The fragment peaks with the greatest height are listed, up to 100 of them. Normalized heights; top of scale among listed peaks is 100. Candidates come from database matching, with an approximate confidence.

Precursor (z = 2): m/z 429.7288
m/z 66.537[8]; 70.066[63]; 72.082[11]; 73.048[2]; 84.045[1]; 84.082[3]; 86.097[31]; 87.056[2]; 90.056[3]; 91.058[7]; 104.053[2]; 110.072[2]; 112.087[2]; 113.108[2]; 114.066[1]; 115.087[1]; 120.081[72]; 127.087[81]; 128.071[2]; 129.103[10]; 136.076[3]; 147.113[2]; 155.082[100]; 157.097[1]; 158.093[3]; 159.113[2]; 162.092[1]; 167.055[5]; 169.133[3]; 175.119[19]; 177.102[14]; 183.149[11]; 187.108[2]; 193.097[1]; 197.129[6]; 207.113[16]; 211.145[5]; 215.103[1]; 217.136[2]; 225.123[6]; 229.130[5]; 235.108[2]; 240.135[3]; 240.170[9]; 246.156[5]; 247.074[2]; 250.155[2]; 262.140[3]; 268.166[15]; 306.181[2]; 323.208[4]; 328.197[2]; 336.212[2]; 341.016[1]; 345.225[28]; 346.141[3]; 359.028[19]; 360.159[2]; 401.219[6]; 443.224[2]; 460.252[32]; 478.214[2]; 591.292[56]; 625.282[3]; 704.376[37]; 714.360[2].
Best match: GPLMDVAR - 0.99
Formula: C36H63N11O11S | Mass error: +0.1 ppm | Explained intensity: 71% | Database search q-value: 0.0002 | Protein: Extracellular protease domain protein (MXAN_6539, Q1CY62) | Location: 152-159 | Measured neutral mass: 857.443 Da | Stretches of unproven order: none
Peak annotations: b(2) (155.082), a(2) (127.087), immonium P (70.066), y(5) (591.292), y(6) (704.376), y(4) (460.252), immonium L/I (86.097), y(3) (345.225), y(1) (175.119), b(3) (268.166), int. PL-CO (183.149), immonium V (72.082), a(3) (240.170), y(7)²⁺ (401.219), y(2) (246.156), y(2)-NH3 (229.130), int. PL (211.145), y(1)-NH3 (158.093), int. MDV (346.141), immonium R-NH3 (112.087), int. MD (247.074), int. DV-CO (187.108), y(3)-NH3 (328.197), b(3)-H2O (250.155), immonium M (104.053), int. LMD (360.159), y(4)-NH3 (443.224), int. DV (215.103)

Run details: The material is from Myxococcus xanthus DK 1622. The digesting enzyme was trypsin. Spectra were acquired on Q Exactive.